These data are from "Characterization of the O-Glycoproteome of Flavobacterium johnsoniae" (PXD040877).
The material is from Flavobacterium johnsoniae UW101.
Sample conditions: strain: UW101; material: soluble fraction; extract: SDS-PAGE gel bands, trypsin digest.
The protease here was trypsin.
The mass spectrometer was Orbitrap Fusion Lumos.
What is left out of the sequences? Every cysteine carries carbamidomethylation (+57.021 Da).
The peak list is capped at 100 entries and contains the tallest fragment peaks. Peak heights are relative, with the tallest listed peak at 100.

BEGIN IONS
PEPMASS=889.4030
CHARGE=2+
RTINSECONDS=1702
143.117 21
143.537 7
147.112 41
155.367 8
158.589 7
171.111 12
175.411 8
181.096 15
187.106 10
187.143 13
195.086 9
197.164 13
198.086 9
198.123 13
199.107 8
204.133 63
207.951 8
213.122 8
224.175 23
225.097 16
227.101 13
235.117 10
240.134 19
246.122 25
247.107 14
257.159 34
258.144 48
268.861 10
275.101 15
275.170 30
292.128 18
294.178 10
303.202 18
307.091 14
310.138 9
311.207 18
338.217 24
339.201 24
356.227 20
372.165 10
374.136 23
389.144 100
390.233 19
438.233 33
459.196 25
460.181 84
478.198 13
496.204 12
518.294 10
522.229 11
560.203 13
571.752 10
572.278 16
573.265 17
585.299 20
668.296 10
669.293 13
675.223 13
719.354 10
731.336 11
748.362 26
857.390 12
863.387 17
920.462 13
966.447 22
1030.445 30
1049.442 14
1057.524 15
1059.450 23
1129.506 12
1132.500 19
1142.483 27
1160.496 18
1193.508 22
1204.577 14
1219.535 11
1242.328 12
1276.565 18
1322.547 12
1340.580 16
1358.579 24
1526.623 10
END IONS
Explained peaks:
m/z 147.112: y1
m/z 275.170: y2
m/z 438.233: y3
m/z 585.299: y4
m/z 748.362: y5
m/z 863.387: y6
m/z 1049.442: y8
m/z 356.227: b3
m/z 1030.445: b9
m/z 1193.508: b10
m/z 1340.580: b11
m/z 257.159: y2-18
m/z 258.144: y2-17
m/z 731.336: y5-17
m/z 1358.579: y11-64
m/z 224.175: b2-18
m/z 338.217: b3-18
m/z 339.201: b3-17
m/z 966.447: b9-64
m/z 1129.506: b10-64
m/z 374.136: PEM(ox) internal
m/z 560.203: PEM(ox)AD internal
m/z 675.223: PEM(ox)ADD internal
Candidates:
1) KLNPEM(ox)ADDYFYQK (confidence 99%)
Molecular formula: C80H116N18O26S | Mass error: -6.4 ppm | Share of listed intensity explained: 35% | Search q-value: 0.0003 | Observed mass: 1776.791 Da | Stretches of unproven order: K1-N3, P4-M6, A7-D8